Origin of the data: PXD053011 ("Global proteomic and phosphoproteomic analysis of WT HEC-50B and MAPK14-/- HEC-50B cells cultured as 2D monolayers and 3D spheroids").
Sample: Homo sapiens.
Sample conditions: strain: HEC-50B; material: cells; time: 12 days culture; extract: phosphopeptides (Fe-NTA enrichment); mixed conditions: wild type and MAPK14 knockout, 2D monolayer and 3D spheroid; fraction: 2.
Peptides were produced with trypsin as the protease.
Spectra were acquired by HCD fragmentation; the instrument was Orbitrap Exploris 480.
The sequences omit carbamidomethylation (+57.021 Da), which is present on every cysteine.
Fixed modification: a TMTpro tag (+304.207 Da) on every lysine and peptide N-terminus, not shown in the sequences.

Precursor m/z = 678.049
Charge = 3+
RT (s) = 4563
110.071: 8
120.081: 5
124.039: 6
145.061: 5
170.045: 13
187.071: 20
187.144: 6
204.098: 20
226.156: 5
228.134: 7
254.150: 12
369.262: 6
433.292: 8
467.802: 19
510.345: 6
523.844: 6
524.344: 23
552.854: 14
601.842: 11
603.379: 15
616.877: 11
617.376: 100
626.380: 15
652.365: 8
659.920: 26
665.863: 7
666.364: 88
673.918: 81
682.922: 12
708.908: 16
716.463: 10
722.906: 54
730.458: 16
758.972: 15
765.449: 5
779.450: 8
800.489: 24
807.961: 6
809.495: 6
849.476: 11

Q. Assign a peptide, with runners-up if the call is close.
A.
1) KQS(ph)LGELIGTLNA | firm, 99%

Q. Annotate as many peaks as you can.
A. y2-17 = 187.071, y2 = 204.098, int. LN = 228.134, b1^2 = 369.262, b2^2 = 433.292, b3-98^2 = 467.802, b4-98^2 = 524.344, b5-98^2 = 552.854, b5^2 = 601.842, b6-98^2 = 617.376, b6^2 = 666.364, b7-98^2 = 673.918, b7^2 = 722.906, b8-98^2 = 730.458, b9-98^2 = 758.972, b8^2 = 779.450, b9^2 = 807.961, b10-98^2 = 809.495, b10-18^2 = 849.476

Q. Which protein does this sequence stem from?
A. Triosephosphate isomerase (TPI1, P60174), residues 19 to 31.

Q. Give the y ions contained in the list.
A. y2.

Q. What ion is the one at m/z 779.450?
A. That peak, m/z 779.450, is b8^2: the first 8 residues (KQSLGELI), charge 2+.